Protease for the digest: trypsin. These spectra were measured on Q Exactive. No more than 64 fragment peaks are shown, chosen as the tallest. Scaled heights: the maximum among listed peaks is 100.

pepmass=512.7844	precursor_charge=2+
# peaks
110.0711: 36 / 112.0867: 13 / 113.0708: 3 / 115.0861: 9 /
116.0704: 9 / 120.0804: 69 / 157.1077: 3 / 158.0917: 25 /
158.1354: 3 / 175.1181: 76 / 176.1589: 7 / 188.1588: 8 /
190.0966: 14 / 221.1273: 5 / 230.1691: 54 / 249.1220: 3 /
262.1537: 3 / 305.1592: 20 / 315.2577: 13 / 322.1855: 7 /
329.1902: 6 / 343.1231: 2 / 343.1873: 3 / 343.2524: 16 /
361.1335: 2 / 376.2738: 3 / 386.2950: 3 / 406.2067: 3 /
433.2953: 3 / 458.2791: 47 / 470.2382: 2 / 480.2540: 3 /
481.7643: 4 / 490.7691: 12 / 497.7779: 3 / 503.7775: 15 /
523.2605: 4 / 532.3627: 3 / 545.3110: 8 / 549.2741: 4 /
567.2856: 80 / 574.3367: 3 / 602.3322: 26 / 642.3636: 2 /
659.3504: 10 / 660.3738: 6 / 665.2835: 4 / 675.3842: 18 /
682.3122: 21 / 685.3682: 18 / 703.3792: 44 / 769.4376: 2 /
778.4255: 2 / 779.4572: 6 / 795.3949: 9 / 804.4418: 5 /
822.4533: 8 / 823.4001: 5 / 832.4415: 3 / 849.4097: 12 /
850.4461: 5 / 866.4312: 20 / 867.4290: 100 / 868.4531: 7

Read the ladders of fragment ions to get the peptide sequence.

The precursor appears at m/z 512.7844 with charge 2+; its neutral mass is 1023.554 Da.

y ladder as read from the C-terminus, with water plus a proton (19.018) as the base:
y1 175.1181: +156.1003 = R
y2 322.1855: +147.0674 = F
y4 480.2540: +158.0685 = a gap that could be A + S, or G + T
y5 567.2856: +87.0316 = S
y6 682.3122: +115.0266 = D
Going from the last y ion to the whole peptide (MH+): 342.25 = L/I with the terminal +229.16

b ladder, read from the N-terminal end, beginning with a proton (1.007):
b1 343.2524: +342.2451 = L/I with the terminal +229.16
b2 458.2791: +115.0267 = D
b3 545.3110: +87.0319 = S
b4 602.3322: +57.0212 = G
b5 703.3792: +101.0470 = T
b6 850.4461: +147.0669 = F
From the end of the b ladder to the whole peptide (MH+, less water): 156.10 = R

The peptide in the match is [+229.1629]-IDSGTFR, at 1023.555 Da by calculation. Caveat: nothing in these steps tells L from I.

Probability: 99%
Annotation:
112.09	R-17 immonium
120.08	F immonium
157.11	y1-18
158.09	y1-17
175.12	y1
221.13	internal-TF-28
230.17	intact tag
249.12	internal-TF
305.16	y2-17
315.26	a1
322.19	y2
343.25	b1
361.13	internal-DSGT
406.21	y3-17
458.28	b2
480.25	y4
503.78	parent-18(2+)
545.31	b3
549.27	y5-18
567.29	y5
574.34	a4
602.33	b4
665.28	y6-17
675.38	a5
682.31	y6
685.37	b5-18
703.38	b5
822.45	a6
832.44	b6-18
850.45	b6